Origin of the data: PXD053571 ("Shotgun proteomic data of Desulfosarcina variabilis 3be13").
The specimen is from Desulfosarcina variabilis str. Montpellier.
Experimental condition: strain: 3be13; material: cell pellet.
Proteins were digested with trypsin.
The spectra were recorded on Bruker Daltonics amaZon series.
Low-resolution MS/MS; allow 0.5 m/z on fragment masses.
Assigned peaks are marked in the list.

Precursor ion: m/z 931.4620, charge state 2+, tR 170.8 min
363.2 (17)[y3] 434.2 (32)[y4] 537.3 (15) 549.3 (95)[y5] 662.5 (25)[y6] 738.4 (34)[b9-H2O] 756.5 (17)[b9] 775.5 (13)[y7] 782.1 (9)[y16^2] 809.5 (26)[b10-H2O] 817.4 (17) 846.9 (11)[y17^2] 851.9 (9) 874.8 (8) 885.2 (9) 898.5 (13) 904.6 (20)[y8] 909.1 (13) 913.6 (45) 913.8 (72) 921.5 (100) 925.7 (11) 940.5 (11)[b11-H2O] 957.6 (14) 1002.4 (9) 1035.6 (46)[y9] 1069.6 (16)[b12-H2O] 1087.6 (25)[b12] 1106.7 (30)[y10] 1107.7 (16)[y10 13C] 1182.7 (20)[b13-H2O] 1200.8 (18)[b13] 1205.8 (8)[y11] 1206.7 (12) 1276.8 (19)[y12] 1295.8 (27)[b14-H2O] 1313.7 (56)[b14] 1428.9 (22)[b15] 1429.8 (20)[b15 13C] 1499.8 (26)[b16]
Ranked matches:
* LGEGTGAAVAMELLDASTR (0.99)
Modified residues: none
Elemental formula: C77H132N22O29S
Explained intensity: 66%
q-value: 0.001
Source protein: Nicotinate-nucleotide--dimethylbenzimidazole phosphoribosyltransferase (cobT, A0A5K7ZQ19)
Order not shown by the fragments: L1-G2, G4-A7, S17-R19